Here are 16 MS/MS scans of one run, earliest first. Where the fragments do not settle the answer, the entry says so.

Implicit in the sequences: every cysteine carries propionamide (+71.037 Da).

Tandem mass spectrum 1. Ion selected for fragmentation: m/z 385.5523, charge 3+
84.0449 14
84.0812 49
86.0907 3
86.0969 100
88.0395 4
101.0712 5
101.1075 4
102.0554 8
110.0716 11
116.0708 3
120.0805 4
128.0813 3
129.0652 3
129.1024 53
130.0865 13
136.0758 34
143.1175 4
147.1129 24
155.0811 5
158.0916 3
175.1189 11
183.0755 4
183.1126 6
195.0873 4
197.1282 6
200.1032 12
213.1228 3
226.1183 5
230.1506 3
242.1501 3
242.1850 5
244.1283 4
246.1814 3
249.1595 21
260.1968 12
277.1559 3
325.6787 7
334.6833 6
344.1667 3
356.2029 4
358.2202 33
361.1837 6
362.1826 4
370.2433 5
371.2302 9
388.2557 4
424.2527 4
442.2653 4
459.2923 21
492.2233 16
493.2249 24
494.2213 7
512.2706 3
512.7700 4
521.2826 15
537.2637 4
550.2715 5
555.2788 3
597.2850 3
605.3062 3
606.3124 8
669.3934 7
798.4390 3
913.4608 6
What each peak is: E-H2O immonium at 84.0449, K-NH3 immonium at 84.0812, L/I immonium at 86.0969, D immonium at 88.0395, Q immonium at 101.0712, K immonium at 101.1075, E immonium at 102.0554, y1-H2O at 129.1024, y1-NH3 at 130.0865, y1 at 147.1129, y4^2+ at 230.1506, b2 at 242.1850, y2 at 260.1968, y3-H2O at 370.2433, y3-NH3 at 371.2302, y3 at 388.2557, y4-NH3 at 442.2653, y4 at 459.2923, y9-NH3^2+ at 512.7700, y9^2+ at 521.2826, b5 at 597.2850, y6 at 669.3934, y7 at 798.4390, y8 at 913.4608
Peptide: LKDEE(-18.01)VAQLK
Probability: 50%
Runners-up: LKD(-18.01)EEVAQLK, probability 20%; LKDE(-18.01)EVAQLK, probability 15%
The site of the modification is ambiguous.

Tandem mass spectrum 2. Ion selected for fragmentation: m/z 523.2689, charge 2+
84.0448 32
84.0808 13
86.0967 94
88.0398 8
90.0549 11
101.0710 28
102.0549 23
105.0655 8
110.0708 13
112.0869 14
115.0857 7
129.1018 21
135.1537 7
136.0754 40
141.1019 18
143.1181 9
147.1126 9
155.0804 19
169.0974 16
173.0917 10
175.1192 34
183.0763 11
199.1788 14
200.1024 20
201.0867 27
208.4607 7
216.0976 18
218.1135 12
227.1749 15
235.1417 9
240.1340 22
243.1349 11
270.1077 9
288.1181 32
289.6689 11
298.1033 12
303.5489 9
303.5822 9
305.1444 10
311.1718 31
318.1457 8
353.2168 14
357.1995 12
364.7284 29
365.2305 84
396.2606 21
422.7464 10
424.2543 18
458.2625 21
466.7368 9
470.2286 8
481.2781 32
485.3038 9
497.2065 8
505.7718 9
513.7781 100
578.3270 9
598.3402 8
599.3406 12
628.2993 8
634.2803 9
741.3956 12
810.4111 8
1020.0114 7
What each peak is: Q-NH3 immonium at 84.0448, L/I immonium at 86.0967, y1 at 90.0549, Q immonium at 101.0710, Y immonium at 136.0754, a2 at 141.1019, b2 at 169.0974, y2-H2O at 200.1024, y2-NH3 at 201.0867, y2 at 218.1135, b3 at 240.1340, y3-NH3 at 288.1181, y3 at 305.1444, b4 at 311.1718, int(GPY) at 318.1457, int(PAAI) at 353.2168, a5 at 396.2606, b5 at 424.2543, b6 at 481.2781, b7 at 578.3270, b8 at 741.3956, b9-H2O at 810.4111
Peptide: APAAIGPYSQA
Probability: 99%
Bonds covered: 9 of 10

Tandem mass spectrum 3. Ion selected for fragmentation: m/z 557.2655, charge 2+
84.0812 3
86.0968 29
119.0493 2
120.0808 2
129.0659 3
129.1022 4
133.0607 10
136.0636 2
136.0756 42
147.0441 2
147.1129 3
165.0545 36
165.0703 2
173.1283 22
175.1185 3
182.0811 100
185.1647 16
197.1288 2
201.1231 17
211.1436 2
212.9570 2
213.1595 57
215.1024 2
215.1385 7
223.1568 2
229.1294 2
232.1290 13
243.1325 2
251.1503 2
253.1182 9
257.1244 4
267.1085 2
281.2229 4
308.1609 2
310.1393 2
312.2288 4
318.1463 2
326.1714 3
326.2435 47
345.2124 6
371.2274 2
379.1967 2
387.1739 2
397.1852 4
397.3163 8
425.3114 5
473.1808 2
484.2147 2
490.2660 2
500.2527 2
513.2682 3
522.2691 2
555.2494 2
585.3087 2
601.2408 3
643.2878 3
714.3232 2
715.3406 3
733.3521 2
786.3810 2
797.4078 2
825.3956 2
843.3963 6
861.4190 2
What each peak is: L/I immonium at 86.0968, int(GA) at 129.0659, Y immonium at 136.0756, a2 at 173.1283, y1 at 182.0811, b2 at 201.1231, y2 at 253.1182, int(GAGA) at 257.1244, y3 at 310.1393, int(IGM(+15.99)) at 318.1463, b4 at 371.2274, b5-H2O at 500.2527, b8-H2O at 715.3406, b8 at 733.3521, b9-H2O at 786.3810, b10-H2O at 843.3963, b10 at 861.4190
Peptide: SIIGM(+15.99)GTGAGAY
Probability: 99%
Bonds covered: 6 of 11

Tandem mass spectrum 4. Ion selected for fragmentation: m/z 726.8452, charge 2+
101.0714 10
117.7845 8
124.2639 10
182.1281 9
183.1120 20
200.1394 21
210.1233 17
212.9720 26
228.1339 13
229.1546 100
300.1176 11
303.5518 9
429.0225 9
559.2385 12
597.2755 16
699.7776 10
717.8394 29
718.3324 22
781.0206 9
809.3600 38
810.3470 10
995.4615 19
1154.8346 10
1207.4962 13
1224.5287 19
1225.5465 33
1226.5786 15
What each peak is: a1 at 101.0714, a2 at 200.1394, b2-H2O at 210.1233, b2 at 228.1339, y2 at 229.1546, prec-H2O^2+ at 717.8394, prec-NH3^2+ at 718.3324, y8 at 809.3600, y10 at 995.4615, b12-NH3 at 1207.4962, b12 at 1224.5287, y12 at 1225.5465
Peptide: QVTESVPDSSTAPL plus a sodium ion in place of a proton (+21.982 Da), site not determined
Probability: 40%
Runners-up: something unlisted, probability 60%

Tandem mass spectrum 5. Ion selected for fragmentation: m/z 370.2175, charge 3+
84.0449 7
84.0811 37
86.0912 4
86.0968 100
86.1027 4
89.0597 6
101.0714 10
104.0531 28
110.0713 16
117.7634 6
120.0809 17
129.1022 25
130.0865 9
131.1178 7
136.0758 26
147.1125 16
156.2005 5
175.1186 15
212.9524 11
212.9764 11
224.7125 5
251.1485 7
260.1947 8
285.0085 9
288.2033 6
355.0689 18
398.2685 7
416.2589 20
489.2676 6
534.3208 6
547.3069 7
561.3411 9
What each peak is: Q-NH3 immonium at 84.0449, K-NH3 immonium at 84.0811, L/I immonium at 86.0968, Q immonium at 101.0714, M immonium at 104.0531, Y immonium at 136.0758, y1 at 175.1186, y2 at 288.2033, b4 at 398.2685, y3 at 416.2589, y4 at 547.3069, b5 at 561.3411
Peptide: KVLGYMQLR isolated at M+1
Probability: 99%
Bonds covered: 5 of 8

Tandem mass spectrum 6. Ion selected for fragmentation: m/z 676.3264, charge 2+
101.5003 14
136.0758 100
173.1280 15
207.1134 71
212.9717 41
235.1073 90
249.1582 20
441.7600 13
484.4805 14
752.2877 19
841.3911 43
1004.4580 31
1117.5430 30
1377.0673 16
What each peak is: none made
Peptide: not identified

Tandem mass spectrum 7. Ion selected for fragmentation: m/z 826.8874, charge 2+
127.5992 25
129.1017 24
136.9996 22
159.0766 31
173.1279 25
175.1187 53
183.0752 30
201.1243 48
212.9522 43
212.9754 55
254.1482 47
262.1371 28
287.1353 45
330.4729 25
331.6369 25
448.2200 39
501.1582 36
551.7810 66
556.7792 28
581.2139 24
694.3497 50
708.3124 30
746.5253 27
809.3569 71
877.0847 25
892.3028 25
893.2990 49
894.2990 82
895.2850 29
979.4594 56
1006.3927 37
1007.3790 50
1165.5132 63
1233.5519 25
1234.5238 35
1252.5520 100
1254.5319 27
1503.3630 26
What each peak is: y1-H2O at 129.1017, a2 at 173.1279, b2 at 201.1243, b3-H2O at 254.1482, y2 at 262.1371, int(SAQ) at 287.1353, y3 at 448.2200, y5 at 708.3124, y6 at 809.3569, y8 at 979.4594, y10 at 1165.5132, y11-H2O at 1234.5238, y11 at 1252.5520
Peptide: ISAQSGEGITEMWDK isolated at M+1
Probability: 99%
Bonds covered: 8 of 14

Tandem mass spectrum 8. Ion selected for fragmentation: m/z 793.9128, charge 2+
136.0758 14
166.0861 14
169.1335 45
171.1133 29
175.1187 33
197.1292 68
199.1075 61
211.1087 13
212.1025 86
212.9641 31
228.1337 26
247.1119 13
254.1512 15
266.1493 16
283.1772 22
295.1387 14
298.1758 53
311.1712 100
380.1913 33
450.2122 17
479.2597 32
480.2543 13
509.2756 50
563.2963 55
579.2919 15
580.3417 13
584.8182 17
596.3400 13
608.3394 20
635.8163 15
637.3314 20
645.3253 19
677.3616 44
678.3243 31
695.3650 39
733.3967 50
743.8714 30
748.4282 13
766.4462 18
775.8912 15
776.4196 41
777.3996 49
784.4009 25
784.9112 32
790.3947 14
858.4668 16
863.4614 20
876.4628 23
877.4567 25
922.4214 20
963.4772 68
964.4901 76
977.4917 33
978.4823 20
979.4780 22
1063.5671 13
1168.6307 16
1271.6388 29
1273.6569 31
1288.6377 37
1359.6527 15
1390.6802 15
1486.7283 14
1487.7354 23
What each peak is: none made
Peptide: no confident match

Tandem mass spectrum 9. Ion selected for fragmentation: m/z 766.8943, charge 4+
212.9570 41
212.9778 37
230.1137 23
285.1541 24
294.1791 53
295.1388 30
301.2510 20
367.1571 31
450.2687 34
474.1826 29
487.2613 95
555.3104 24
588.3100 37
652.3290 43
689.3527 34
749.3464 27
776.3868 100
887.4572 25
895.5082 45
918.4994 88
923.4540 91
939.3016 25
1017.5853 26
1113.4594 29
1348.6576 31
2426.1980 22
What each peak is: int(GVQ) at 285.1541, int(PPGD) at 367.1571, y5 at 487.2613, b6 at 555.3104, y6 at 588.3100, y7 at 689.3527, y8 at 776.3868, b9 at 895.5082, y9 at 923.4540
Peptide: VVLADGVQLPPGDYSTTPGGTLFSTTPGGTR isolated at M+3
Probability: 60%
Runners-up: something unlisted, probability 40%

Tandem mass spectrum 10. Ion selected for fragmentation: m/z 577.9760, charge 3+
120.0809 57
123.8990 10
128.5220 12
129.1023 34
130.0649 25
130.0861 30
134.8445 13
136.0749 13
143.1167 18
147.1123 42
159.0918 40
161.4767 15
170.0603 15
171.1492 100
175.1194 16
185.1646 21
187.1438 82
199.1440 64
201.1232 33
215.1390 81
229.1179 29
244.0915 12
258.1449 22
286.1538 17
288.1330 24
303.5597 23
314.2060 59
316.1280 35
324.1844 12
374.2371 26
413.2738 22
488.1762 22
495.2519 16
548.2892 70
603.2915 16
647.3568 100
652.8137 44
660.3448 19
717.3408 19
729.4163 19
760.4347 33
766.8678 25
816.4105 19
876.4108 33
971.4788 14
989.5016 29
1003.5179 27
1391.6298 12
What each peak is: y1-H2O at 129.1023, y1-NH3 at 130.0861, y1 at 147.1123, W immonium at 159.0918, int(VV-CO) at 171.1492, a2 at 187.1438, int(VV) at 199.1440, b2 at 215.1390, int(GDA) at 244.0915, y2-NH3 at 258.1449, int(VW) at 286.1538, int(WE-CO) at 288.1330, b3 at 314.2060, int(WE) at 316.1280, y3 at 374.2371, b4 at 413.2738, int(WEGD) at 488.1762, y4 at 548.2892, y5 at 647.3568, y6 at 760.4347, b9 at 971.4788, y9 at 1003.5179
Peptide: TLVVWEGDALVCVQK isolated at M+1
Probability: 99%
Bonds covered: 9 of 14

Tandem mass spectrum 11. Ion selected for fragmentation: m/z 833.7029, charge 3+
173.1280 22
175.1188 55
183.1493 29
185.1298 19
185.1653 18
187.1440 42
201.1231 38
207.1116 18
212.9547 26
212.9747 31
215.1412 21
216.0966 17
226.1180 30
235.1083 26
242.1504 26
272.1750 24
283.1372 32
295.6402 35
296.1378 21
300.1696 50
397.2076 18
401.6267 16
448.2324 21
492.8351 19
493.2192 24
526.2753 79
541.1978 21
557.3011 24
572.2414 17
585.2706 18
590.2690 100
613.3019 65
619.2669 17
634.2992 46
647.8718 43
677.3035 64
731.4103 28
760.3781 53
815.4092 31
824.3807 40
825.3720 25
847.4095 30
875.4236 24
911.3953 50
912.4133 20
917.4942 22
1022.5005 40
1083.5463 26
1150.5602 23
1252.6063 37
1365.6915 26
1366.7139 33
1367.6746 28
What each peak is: y1 at 175.1188, y6^2+ at 295.6402, y5 at 493.2192, y6-CH4SO at 526.2753, y6 at 590.2690, y7-CH4SO at 613.3019, y7 at 677.3035, y8-CH4SO at 760.3781, y8 at 824.3807, y9-CH4SO at 847.4095, y9 at 911.3953
Peptide: FEGPQSPEEFSFGFSFSPGGGM(+15.99)R isolated at M+2
Probability: 80%
Runners-up: FEGPQSPEEFSFGFSFSP(+15.99)GGGMR isolated at M+2, probability 5%
The site of the modification is ambiguous.

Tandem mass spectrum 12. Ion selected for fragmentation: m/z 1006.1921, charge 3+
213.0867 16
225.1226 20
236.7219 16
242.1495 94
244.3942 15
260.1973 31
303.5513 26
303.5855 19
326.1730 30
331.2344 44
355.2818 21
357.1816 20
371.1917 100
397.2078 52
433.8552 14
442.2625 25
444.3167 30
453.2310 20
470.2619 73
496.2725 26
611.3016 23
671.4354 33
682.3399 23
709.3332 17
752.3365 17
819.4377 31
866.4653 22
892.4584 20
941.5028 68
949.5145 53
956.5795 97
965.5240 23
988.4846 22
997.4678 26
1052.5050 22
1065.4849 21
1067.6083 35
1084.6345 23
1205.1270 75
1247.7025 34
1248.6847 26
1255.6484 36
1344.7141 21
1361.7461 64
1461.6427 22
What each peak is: b2-NH3 at 225.1226, b2 at 242.1495, y2 at 260.1973, int(EVP) at 326.1730, y3 at 331.2344, b3 at 371.1917, int(PVEA) at 397.2078, y4 at 444.3167, b4-NH3 at 453.2310, b4 at 470.2619, int(PVEAVD) at 611.3016, y6 at 671.4354, b8 at 866.4653, y9 at 956.5795, b9 at 965.5240, y10-NH3 at 1067.6083, y10 at 1084.6345, y11 at 1247.7025, y12-NH3 at 1344.7141, y12 at 1361.7461
Peptide: LQEVPVEAVDASGCAINYQGLDNLLALK isolated at M+2
Probability: 90%
Bonds covered: 13 of 27

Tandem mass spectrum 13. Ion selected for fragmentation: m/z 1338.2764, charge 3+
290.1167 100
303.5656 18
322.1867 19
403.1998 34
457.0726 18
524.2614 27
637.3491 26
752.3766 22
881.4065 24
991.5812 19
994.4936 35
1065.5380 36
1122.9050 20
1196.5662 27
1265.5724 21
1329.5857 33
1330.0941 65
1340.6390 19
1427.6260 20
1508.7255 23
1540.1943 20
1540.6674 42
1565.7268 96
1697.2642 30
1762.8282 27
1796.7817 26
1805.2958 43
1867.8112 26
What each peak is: b3 at 290.1167, y2 at 322.1867, b4 at 403.1998, y4 at 524.2614, y5 at 637.3491, y6 at 752.3766, y7 at 881.4065, y8 at 994.4936, y9 at 1065.5380, y10 at 1196.5662, y13 at 1508.7255, y28^2+ at 1540.1943, y14 at 1565.7268, y31^2+ at 1697.2642, y33-NH3^2+ at 1796.7817, y33^2+ at 1805.2958
Peptide: M(+15.99)AAISESNINLCGSHCGVSIGEDGPSQMALEDLAMFR isolated at M+1
Probability: 90%
Bonds covered: 14 of 36

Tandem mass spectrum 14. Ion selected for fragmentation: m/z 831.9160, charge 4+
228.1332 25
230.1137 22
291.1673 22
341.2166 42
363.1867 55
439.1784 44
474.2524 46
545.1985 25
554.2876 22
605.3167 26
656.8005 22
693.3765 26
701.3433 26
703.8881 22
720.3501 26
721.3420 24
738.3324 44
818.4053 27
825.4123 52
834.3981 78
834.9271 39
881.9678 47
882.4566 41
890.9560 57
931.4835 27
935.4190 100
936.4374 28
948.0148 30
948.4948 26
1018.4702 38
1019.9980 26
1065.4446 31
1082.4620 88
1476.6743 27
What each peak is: int(TQ) at 230.1137, y3 at 363.1867, b4-NH3 at 439.1784, y5 at 605.3167, y6 at 720.3501, b7-NH3 at 738.3324, y7 at 834.3981, b15-NH3^2+ at 834.9271, b16-H2O^2+ at 890.9560, y8 at 935.4190, b17-NH3^2+ at 948.0148, y9-CH4SO at 1018.4702, y9-NH3 at 1065.4446, y9 at 1082.4620
Peptide: QPTELDALVFGHLYTILTTQM(+15.99)TNDELSEK isolated at M+1
Probability: 55%
Runners-up: something unlisted, probability 45%

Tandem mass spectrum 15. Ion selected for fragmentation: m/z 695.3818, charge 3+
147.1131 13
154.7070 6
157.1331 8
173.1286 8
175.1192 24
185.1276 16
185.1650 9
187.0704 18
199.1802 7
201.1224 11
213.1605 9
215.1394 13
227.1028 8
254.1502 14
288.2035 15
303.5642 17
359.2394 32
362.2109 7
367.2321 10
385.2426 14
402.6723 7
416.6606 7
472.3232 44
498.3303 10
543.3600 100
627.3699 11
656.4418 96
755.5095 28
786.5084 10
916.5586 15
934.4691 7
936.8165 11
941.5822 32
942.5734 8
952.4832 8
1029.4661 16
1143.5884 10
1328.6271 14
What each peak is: int(LA-CO) at 157.1331, y1 at 175.1192, int(LA) at 185.1276, int(VL-CO) at 185.1650, int(GE) at 187.0704, int(VL) at 213.1605, int(TI) at 215.1394, b3-H2O at 254.1502, y2 at 288.2035, y3 at 359.2394, b4-H2O at 367.2321, b4 at 385.2426, y4 at 472.3232, b5 at 498.3303, y5 at 543.3600, b6 at 627.3699, y6 at 656.4418, y7 at 755.5095, y9 at 941.5822, b10 at 1029.4661, b13 at 1328.6271
Peptide: LGTIIEDGDDLGEVLALALR isolated at M+1
Probability: 99%
Bonds covered: 12 of 19

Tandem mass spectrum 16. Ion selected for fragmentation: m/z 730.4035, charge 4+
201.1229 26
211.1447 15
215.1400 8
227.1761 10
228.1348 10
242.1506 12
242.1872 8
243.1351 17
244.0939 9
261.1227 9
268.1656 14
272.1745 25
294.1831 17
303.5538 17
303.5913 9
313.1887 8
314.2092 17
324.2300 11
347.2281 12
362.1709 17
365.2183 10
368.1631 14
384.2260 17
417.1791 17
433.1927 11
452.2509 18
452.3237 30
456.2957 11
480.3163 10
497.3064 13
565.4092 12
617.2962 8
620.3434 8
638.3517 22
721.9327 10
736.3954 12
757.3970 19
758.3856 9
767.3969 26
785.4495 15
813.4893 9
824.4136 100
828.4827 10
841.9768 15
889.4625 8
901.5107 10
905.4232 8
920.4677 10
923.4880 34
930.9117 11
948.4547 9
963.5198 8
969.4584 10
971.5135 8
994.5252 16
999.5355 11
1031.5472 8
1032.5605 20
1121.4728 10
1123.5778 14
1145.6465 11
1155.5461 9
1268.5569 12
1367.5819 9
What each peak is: int(VAG) at 228.1348, int(AGI) at 242.1506, b2 at 242.1872, y2 at 294.1831, int(PLL) at 324.2300, int(PYT) at 362.1709, y3 at 365.2183, int(PGFD) at 417.1791, y4 at 452.2509, b4 at 452.3237, b5 at 565.4092, y6-H2O at 620.3434, y6 at 638.3517, y7 at 767.3969, b15^2+ at 785.4495, y8 at 824.4136, b16^2+ at 841.9768, y9 at 923.4880, y10 at 994.5252, y11 at 1123.5778
Peptide: IKPLLPYTPGFDVAGIIEAVGESVSAFK
Probability: 99%
Bonds covered: 14 of 27

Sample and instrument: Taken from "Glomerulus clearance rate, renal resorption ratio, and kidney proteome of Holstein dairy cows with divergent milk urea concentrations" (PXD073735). Sample source (organism): Bos taurus. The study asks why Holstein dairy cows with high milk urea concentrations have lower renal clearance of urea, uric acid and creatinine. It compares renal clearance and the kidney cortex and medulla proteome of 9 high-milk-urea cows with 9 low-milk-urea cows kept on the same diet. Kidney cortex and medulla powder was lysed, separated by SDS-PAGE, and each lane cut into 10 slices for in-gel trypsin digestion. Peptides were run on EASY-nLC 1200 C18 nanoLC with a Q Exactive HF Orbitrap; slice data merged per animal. Experimental condition: strain: German Holstein; material: kidney cortex and medulla; medium: total mixed ration, 15% crude protein. Protein digestion was performed with trypsin. The peptides were measured on Q Exactive HF.